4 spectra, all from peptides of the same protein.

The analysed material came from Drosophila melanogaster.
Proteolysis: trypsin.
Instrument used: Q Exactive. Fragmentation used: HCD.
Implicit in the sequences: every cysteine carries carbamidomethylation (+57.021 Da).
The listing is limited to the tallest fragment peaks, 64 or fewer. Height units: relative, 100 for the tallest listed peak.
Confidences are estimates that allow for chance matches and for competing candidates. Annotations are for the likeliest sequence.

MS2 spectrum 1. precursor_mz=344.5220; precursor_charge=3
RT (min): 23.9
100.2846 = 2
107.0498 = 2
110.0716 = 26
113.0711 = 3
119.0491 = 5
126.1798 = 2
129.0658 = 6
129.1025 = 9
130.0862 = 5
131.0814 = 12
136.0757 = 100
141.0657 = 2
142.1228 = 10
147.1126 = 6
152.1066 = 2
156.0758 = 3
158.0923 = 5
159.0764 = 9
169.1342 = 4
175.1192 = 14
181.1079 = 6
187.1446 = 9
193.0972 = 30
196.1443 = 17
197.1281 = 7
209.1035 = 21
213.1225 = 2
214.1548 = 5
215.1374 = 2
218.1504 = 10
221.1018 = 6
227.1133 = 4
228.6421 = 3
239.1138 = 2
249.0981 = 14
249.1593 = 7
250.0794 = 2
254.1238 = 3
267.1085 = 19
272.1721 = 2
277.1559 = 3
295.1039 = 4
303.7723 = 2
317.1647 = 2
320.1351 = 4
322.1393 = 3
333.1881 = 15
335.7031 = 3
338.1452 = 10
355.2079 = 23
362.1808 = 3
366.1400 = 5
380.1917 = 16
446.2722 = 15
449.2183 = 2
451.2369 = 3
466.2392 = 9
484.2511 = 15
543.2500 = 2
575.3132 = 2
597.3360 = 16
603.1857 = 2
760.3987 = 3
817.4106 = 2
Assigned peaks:
110.0716	Imm-H
129.1025	y1-H2O
130.0862	y1-NH3
131.0814	internal-TG-CO
136.0757	Imm-Y
141.0657	internal-TG-H2O
147.1126	y1
159.0764	internal-TG
181.1079	internal-HA-CO
187.1446	a2
197.1281	b2-H2O
209.1035	internal-HA
215.1374	b2
218.1504	y2
239.1138	internal-EH-CO
249.0981	internal-EH-H2O
249.1593	internal-YI-CO
267.1085	internal-EH
277.1559	internal-YI
320.1351	internal-EHA-H2O
322.1393	internal-TGY
338.1452	internal-EHA
355.2079	y3
362.1808	internal-IEH-H2O
380.1917	internal-IEH
466.2392	y4-H2O
484.2511	y4
597.3360	y5
760.3987	y6
817.4106	y7
Matches:
1. ITGYIEHAK 0.99

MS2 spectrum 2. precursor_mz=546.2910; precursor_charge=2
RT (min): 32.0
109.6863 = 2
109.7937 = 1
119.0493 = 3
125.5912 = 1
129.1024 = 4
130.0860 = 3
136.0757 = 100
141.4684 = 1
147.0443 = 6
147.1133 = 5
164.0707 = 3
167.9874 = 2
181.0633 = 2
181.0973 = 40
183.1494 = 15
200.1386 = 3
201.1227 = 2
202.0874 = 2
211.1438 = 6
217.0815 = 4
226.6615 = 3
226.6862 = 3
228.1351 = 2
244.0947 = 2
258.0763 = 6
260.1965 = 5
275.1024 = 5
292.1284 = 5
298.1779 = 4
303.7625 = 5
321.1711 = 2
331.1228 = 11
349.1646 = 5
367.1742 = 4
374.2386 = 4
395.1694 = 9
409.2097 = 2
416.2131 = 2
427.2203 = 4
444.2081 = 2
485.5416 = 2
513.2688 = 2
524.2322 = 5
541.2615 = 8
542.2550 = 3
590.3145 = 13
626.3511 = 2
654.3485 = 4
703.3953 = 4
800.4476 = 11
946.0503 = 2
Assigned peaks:
129.1024	y1-H2O
130.0860	y1-NH3
136.0757	Imm-Y
147.1133	y1
183.1494	internal-PI-CO
200.1386	internal-NI-CO
201.1227	internal-IS
211.1438	internal-PI
217.0815	internal-SE
228.1351	internal-NI
260.1965	y2
275.1024	b2-NH3
292.1284	b2
298.1779	internal-PIS
331.1228	internal-SEN
374.2386	y3
427.2203	internal-PISE
444.2081	internal-ISEN
541.2615	internal-PISEN
590.3145	y5
654.3485	internal-PISENI
703.3953	y6
800.4476	y7
Matches:
1. YQPISENIK 0.99

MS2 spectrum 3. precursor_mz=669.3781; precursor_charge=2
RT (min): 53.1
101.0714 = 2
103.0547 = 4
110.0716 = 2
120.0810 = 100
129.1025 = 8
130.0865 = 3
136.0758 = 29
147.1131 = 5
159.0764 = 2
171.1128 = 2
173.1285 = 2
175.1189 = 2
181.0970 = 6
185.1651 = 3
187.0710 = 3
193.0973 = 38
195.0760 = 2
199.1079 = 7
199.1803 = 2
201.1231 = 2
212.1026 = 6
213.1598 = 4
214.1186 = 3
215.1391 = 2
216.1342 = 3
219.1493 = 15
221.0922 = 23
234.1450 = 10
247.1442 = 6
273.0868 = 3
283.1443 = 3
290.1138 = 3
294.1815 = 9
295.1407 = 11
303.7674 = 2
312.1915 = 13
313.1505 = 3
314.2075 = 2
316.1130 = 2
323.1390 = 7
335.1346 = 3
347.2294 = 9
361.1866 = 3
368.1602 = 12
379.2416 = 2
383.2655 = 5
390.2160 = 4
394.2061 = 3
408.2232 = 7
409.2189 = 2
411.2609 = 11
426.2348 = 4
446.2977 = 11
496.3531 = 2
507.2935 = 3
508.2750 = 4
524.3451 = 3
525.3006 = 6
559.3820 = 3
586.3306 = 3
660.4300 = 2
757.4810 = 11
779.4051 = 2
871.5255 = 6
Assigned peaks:
120.0810	Imm-F
129.1025	y1-H2O
130.0865	y1-NH3
136.0758	Imm-Y
147.1131	y1
171.1128	internal-PT-CO
173.1285	internal-LS-CO
181.0970	internal-PT-H2O
185.1651	internal-IV-CO
193.0973	a2
199.1079	internal-PT
201.1231	internal-LS
212.1026	internal-NP
213.1598	internal-IV
214.1186	internal-VN
215.1391	internal-TI
216.1342	y2-H2O
219.1493	internal-FV-CO
221.0922	b2
234.1450	y2
247.1442	internal-FV
294.1815	internal-PTI-H2O
295.1407	internal-NPT-H2O
312.1915	internal-PTI
313.1505	internal-NPT
314.2075	internal-TIV
347.2294	y3
361.1866	internal-FVN
368.1602	b3
379.2416	y7++
411.2609	internal-PTIV
426.2348	internal-NPTI
446.2977	y4
524.3451	internal-PTIVL
559.3820	y5
660.4300	y6
757.4810	y7
871.5255	y8
Matches:
1. GYFVNPTIVLSK 0.99

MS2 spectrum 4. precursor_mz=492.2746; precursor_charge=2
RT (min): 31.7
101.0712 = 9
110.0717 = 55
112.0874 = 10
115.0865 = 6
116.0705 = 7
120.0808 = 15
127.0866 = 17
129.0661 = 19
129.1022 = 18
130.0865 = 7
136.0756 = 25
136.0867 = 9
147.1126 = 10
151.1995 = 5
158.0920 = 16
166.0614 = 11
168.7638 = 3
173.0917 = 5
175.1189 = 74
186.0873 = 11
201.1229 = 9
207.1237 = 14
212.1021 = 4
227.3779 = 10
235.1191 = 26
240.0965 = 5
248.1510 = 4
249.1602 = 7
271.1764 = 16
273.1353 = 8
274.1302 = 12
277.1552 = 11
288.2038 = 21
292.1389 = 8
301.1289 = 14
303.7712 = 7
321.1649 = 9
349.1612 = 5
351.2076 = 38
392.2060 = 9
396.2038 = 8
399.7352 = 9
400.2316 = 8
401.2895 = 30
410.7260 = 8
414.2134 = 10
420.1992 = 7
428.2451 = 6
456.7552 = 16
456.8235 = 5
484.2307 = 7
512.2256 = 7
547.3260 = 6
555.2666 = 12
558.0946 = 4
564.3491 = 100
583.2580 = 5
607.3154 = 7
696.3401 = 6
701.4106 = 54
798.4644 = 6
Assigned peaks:
101.0712	a2
110.0717	Imm-H
112.0874	Imm-R-NH3
129.0661	b2
136.0756	Imm-Y
158.0920	a3
175.1189	y1
186.0873	b3
207.1237	internal-PH-CO
212.1021	internal-GGP
235.1191	internal-PH
249.1602	internal-YI-CO
271.1764	y2-NH3
273.1353	internal-HY-CO
277.1552	internal-YI
288.2038	y2
292.1389	b6++
301.1289	internal-HY
349.1612	internal-GGPH
351.2076	y5++
392.2060	a5
399.7352	y6++
401.2895	y3
414.2134	internal-HYI
420.1992	b5
428.2451	y7++
456.7552	y8++
547.3260	y4-NH3
555.2666	a6
564.3491	y4
583.2580	b6
696.3401	b7
701.4106	y5
798.4644	y6
Matches:
1. AGGPHYILR 0.99

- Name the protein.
  Multifunctional fusion protein (P5CDh1, Q8T3P0).

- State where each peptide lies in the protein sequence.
  YQPISENIK (192-200), ITGYIEHAK (410-418), GYFVNPTIVLSK (436-447), AGGPHYILR (542-550).

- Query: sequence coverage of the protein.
  Coverage 7% (39/574 residues).